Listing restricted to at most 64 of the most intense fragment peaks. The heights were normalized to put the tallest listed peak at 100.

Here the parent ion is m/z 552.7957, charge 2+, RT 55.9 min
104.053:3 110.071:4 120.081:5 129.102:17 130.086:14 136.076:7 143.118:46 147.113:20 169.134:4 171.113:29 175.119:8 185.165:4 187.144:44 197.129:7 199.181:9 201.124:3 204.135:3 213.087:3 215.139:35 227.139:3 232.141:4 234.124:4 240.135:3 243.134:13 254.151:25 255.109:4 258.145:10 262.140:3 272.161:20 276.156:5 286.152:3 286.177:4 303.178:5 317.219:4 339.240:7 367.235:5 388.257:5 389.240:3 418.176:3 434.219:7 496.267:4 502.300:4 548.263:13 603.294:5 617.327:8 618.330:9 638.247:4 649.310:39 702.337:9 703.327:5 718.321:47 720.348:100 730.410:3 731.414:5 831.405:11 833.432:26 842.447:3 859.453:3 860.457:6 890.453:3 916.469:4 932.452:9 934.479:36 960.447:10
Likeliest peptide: AVTIATNMAGR
Confidence: near certain, 99%
Not ruled out: -
Formula: C45H81N15O15S; Theoretical neutral mass: 1103.5757 Da; Precursor mass error: +1.0 ppm; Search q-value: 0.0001; Protein: Protein translocase subunit SecA (secA, Q8RI93); Position in protein: 504-514; Observed mass: 1103.577 Da
Fragment matches:
y1 +R: 175.119
y2 +G: 232.141
y3 +A: 303.178
y4 +M: 434.219
y5 +N: 548.263
y6 +T: 649.310
y7 +A: 720.348
y8 +I: 833.432
y9 +T: 934.479
b2 +AV: 171.113
b3 +T: 272.161
y3-NH3: 286.152
y7-H2O: 702.337
y7-NH3: 703.327
y9-H2O: 916.469
b3-H2O: 254.151
b4-H2O: 367.235
a2: 143.118
internal TI-CO: 187.144
internal TI-H2O: 197.129
internal VT: 201.124
internal TI: 215.139
internal TIA: 286.177
internal ATNM: 418.176
immonium M: 104.053

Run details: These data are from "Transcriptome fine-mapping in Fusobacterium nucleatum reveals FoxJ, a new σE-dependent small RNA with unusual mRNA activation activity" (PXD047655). Species sampled: Fusobacterium nucleatum subsp. nucleatum ATCC 23726. The sample: strain: ATCC 23726; material: cells; genome: NZ_CP028109.1. Digestion enzyme: trypsin. Fragment spectra were generated by HCD and measured on Orbitrap Fusion.